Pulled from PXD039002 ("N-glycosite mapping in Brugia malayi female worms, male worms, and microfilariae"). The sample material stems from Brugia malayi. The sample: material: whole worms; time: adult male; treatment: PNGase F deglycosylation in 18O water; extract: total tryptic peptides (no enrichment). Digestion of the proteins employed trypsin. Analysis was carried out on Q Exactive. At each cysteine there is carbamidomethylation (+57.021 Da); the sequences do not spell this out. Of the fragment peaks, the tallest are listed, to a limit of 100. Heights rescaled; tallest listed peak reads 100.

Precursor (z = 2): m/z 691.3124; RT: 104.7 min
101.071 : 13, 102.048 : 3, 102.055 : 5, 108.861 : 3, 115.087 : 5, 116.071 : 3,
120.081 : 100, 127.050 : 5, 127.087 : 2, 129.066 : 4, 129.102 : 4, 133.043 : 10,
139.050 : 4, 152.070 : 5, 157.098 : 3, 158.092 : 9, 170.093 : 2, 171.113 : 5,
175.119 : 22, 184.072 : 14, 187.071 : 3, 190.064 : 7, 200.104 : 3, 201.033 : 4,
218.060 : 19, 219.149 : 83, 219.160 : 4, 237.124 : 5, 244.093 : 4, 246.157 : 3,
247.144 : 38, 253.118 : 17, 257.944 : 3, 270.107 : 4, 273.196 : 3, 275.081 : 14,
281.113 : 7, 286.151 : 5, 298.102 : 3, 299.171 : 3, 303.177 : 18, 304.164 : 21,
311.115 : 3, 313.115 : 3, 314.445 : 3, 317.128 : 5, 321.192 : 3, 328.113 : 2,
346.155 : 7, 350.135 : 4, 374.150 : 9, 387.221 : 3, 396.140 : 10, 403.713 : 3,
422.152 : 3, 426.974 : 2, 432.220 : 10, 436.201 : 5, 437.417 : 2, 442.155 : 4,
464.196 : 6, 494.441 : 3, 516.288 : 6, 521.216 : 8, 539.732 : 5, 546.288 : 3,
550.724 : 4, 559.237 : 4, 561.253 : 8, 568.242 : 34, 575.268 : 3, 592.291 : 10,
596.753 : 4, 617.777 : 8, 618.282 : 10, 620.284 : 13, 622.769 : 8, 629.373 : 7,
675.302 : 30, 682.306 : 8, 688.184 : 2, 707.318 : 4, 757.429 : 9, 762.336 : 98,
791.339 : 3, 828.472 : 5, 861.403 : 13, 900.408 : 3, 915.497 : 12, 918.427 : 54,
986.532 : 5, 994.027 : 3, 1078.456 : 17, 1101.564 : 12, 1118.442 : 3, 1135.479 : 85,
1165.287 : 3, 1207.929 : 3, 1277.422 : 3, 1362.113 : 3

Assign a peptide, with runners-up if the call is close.
FVGCGVSGGEEGAR, probability 99%

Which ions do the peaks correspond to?
101.071 -> internal GA-CO | 102.055 -> imm(E) | 120.081 -> imm(F) | 129.066 -> internal GA | 129.102 -> internal VG-CO | 133.043 -> imm(C(cam)) | 157.098 -> internal VG | 158.092 -> y1-NH3 | 175.119 -> y1 | 187.071 -> internal GE | 190.064 -> internal GC-CO | 218.060 -> internal GC | 219.149 -> a2 | 244.093 -> internal GGE | 246.157 -> y2 | 247.144 -> b2 | 275.081 -> internal GCG | 303.177 -> y3 | 304.164 -> b3 | 317.128 -> internal VGC | 374.150 -> internal VGCG | 432.220 -> y4 | 436.201 -> a4 | 464.196 -> b4 | 521.216 -> b5 | 539.732 -> y11 2+ | 559.237 -> y12-H2O 2+ | 568.242 -> y12 2+ | 592.291 -> a6 | 617.777 -> y13 2+ | 618.282 -> y6 | 620.284 -> b6 | 675.302 -> y7 | 682.306 -> p-H2O 2+ | 707.318 -> b7 | 762.336 -> y8 | 861.403 -> y9 | 900.408 -> y10-H2O | 918.427 -> y10 | 1078.456 -> y11 | 1135.479 -> y12

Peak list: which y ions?
y1, y2, y3, y4, y6, y7, y8, y9, y10, y11, y12 and y13.